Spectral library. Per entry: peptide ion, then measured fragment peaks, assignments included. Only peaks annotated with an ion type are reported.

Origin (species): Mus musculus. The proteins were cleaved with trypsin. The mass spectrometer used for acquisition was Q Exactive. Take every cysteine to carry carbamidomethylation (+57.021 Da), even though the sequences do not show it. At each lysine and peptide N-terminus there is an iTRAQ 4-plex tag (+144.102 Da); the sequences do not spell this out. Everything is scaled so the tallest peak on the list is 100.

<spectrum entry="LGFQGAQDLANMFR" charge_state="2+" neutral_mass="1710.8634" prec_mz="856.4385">
<mz>751.392 175.119 434.288 145.108 1122.537 1454.686 462.284 120.081 590.343 961.488 258.193 647.364 1233.570 1250.595 305.160 230.198 866.417 994.479 158.092 638.308 550.244 1065.517 718.404 315.214 299.171 453.228 322.187 562.351 567.271 372.152 244.093 1397.667 846.462 257.125 317.128 977.454 436.201 101.071</mz>
<rel_int>100 70 63 53 43 36 35 32 31 28 25 22 21 20 19 17 15 14 14 13 13 13 12 11 10 10 10 9 9 9 9 7 7 7 7 7 7 6</rel_int>
<assignment>"y6" "y1" "a3" "cleaved tag" "y10" "y13" "b3" "immonium F" "b4" "b8" "b1" "b5" "y11-NH3" "y11" "y2-NH3" "a1" "y7" "y8" "y1-NH3" "y5" "y4-NH3" "y9" "b6" "b2" "int. LAN" "y3" "y2" "a4" "y4" "int. GAQD" "int. QD" "y12" "b7" "int. QGA" "int. ANM" "y8-NH3" "y3-NH3" "immonium Q"</assignment>
</spectrum>
Probability correct: 99%

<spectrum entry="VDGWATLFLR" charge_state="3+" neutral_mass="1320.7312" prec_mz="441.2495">
<mz>435.271 175.119 574.309 548.355 159.092 120.081 649.402 187.144 288.203 416.226 233.165 271.176 602.305 359.204 261.160 673.342 145.108 215.139 702.430 158.092 418.244 756.381 720.440 244.178 197.129 216.183</mz>
<rel_int>100 90 54 52 46 44 40 34 33 31 29 29 27 24 22 21 17 15 14 14 12 10 10 9 7 7</rel_int>
<assignment>"y3" "y1" "a4" "y4" "immonium W" "immonium F" "y5" "int. TL-CO" "y2" "b3" "int. LF-CO" "y2-NH3" "b4" "b2" "int. LF" "b5" "cleaved tag" "int. TL" "y6-H2O" "y1-NH3" "y3-NH3" "b6-H2O" "y6" "b1" "int. TL-H2O" "a1"</assignment>
</spectrum>
Probability correct: 99%